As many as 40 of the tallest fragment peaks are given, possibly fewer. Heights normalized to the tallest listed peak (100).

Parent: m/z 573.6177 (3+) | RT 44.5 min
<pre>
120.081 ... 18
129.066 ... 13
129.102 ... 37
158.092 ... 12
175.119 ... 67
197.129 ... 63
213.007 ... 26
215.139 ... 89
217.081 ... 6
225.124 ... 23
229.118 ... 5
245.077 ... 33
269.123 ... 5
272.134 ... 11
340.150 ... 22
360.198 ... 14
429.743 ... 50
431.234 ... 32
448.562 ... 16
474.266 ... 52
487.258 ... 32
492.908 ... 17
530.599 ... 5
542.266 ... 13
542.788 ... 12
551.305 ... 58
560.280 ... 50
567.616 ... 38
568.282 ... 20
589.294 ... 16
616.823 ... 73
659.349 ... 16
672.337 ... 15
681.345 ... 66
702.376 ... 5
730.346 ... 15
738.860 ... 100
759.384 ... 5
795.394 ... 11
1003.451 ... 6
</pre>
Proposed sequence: ELDEMKDRLDAVER
Reliability: 0.99
Other candidates: nothing close
Mods: none
Elemental formula: C70H119N21O27S
Calculated monoisotopic mass: 1717.8305 Da
Mass error: +0.4 ppm
Source protein: Myosin motor domain-containing protein (DPMN_026642, A0A9D4RDQ0)
Location: 1384-1397
Taxon: Dreissena polymorpha
Observed mass: 1717.831 Da
Order not shown by the fragments: A11-E13
Assignments: y12^2+ at 738.860, a2 at 215.139, y10^2+ at 616.823, y1 at 175.119, y11^2+ at 681.345, y9^2+ at 551.305, y4 at 474.266, y7^2+ at 429.743, precursor-18^3+ at 567.616, int DE at 245.077, y8^2+ at 487.258, b2-18 at 225.124, b3-18 at 340.150, y12^3+ at 492.908, y5 at 589.294, y12-17^2+ at 730.346, y11-18^2+ at 672.337, y9-17^2+ at 542.788, y1-17 at 158.092, int DR at 272.134, y13^2+ at 795.394, int DE-28 at 217.081, y13^3+ at 530.599, y6 at 702.376, int LD at 229.118

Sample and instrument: Species: Dreissena polymorpha. The proteins underwent trypsin digestion. Data were collected on Q Exactive.